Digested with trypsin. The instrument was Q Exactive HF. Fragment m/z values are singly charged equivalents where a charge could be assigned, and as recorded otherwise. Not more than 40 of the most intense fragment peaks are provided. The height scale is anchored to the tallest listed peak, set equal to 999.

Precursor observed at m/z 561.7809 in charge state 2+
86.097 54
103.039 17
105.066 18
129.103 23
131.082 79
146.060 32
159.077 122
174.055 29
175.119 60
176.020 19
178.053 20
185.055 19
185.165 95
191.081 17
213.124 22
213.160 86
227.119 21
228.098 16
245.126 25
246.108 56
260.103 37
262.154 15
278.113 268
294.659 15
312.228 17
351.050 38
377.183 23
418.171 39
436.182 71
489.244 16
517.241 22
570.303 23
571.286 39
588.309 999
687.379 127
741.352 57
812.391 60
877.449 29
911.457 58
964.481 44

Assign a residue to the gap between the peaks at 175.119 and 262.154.
The difference is 87.035, which corresponds to serine (S), residue mass 87.032.

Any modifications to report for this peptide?
Yes, record carbamidomethylation on C9.

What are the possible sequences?
ASSATLGLC(+57.02)SR
How sure: fairly confident, 95%

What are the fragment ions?
175.12,y1
262.15,y2
877.45,y8
964.48,y9
159.08,b2
246.11,b3
588.31,b7
245.13,y2-NH3
228.10,b3-H2O
131.08,a2
86.10,imm. L/I

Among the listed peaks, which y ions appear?
y1, y2, y8 and y9.